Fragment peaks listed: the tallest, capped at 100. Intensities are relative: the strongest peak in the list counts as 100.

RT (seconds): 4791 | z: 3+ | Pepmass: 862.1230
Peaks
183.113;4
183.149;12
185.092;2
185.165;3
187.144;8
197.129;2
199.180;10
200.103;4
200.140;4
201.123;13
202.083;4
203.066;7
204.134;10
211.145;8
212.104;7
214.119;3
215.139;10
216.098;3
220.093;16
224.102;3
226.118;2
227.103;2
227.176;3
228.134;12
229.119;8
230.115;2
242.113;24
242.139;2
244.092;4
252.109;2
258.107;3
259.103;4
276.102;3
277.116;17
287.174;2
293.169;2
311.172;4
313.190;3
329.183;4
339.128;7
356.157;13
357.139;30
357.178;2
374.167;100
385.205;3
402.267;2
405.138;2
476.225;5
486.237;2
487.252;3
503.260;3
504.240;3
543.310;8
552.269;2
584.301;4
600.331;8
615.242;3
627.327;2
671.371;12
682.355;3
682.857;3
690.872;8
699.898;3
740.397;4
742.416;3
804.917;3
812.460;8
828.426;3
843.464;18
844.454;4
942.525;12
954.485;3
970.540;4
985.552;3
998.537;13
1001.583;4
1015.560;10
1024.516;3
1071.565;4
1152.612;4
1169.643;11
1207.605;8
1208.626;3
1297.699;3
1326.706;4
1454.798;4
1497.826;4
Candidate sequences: {"IINDRVTWK[Carbamyl]QTVQVFEPLPGSN": "highly likely, 90%"}
Theoretical neutral mass: 2583.3445 Da | Bonds covered: 11 of 21 | Protein match: Cystatin (DPMN_056876, A0A9D4CTD3) | Residues: 40-61 | Species: Dreissena polymorpha | Observed mass: 2583.347 Da
Ions assigned:
m/z 183.113: internal VT-H2O
m/z 183.149: internal PL-CO
m/z 199.180: a2
m/z 200.140: internal IN-CO
m/z 201.123: internal VT
m/z 202.083: y2-H2O
m/z 203.066: y2-NH3
m/z 211.145: internal PL
m/z 212.104: internal QT-H2O
m/z 220.093: y2
m/z 224.102: internal PGS-H2O
m/z 227.103: internal EP
m/z 227.176: b2
m/z 228.134: internal IN
m/z 230.115: internal QT
m/z 242.113: internal PGS
m/z 259.103: y3-H2O
m/z 277.116: y3
m/z 311.172: internal QTV-H2O
m/z 329.183: internal QTV
m/z 356.157: y4-H2O
m/z 357.139: y4-NH3
m/z 374.167: y4
m/z 487.252: y5
m/z 584.301: y6
m/z 690.872: b11-H2O^2+
m/z 812.460: b7
m/z 998.537: b8
m/z 1152.612: b9-NH3
m/z 1169.643: b9
m/z 1297.699: b10
m/z 1497.826: b12

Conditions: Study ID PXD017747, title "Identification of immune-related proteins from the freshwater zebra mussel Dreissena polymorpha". The material is from Dreissena polymorpha. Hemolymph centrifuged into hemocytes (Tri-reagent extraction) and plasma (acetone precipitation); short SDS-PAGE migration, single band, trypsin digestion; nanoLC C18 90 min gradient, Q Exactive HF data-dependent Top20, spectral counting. Proteolytic enzyme: trypsin. The measurements were made on Q Exactive HF.